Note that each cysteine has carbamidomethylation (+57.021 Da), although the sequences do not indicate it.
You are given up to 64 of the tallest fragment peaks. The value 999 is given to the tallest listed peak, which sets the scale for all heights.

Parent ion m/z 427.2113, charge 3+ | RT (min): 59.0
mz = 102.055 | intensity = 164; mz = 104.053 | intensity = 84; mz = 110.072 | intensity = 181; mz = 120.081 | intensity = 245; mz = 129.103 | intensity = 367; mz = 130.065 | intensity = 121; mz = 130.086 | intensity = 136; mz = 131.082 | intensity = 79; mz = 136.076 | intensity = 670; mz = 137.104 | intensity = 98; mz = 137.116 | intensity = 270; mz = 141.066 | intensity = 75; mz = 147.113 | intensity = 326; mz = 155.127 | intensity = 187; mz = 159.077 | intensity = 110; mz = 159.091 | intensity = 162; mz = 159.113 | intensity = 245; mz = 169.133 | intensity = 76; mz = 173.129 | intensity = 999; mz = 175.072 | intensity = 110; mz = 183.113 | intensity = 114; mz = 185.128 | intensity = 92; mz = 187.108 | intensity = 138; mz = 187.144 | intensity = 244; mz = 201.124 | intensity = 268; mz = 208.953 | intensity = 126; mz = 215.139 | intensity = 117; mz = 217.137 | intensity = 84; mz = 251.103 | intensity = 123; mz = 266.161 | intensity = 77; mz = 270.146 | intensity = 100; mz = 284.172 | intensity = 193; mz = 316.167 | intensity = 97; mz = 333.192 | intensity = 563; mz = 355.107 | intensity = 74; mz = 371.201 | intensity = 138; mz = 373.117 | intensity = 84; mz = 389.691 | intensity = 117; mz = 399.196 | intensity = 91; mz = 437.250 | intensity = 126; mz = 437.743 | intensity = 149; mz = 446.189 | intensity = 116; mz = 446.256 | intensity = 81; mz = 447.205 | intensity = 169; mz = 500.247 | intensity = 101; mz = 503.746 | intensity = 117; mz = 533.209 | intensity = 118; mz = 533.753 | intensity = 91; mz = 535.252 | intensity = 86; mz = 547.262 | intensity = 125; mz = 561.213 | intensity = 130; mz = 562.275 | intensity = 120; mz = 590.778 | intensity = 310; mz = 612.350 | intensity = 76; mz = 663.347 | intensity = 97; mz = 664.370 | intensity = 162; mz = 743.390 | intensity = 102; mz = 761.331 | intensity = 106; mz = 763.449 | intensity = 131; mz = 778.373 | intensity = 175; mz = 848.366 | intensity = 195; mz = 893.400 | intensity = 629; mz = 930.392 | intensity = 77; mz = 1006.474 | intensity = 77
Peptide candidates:
* VSSIN[Deamidated]DKSDWK	confident
Chemical formula: C55H86N14O21 | Calculated mass: 1278.6092 Da | Mass error: +2.2 ppm | Bond coverage: 9 of 10 | Protein: Unconventional myosin-Ic (MYO1C, O00159) | Residues: 275-285 | Observed mass: 1278.612 Da | Order taken from the database: S8-D9
Assignments: 893.400 is y7; 333.192 is y2; 129.103 is y1-H2O; 147.113 is y1; 590.778 is y10(2+); 159.113 is a2; 778.373 is y6; 447.205 is y7(2+); 159.091 is imm(W); 187.108 is b2; 130.086 is y1-NH3; 547.262 is y9(2+); 503.746 is y8(2+); 389.691 is y6(2+); 446.189 is N[Deamidated]DKS internal; 663.347 is y5; 316.167 is y2-NH3; 535.252 is y4

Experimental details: Species of origin: Homo sapiens. Recorded for this sample: material: prostate tissue, FFPE radical prostatectomy; extract: whole cell protein extract, FASP digest; method: super-SILAC spike-in, SAX fractionation, Q Exactive. The peptides result from digestion with trypsin. MS2 fragmentation method: HCD.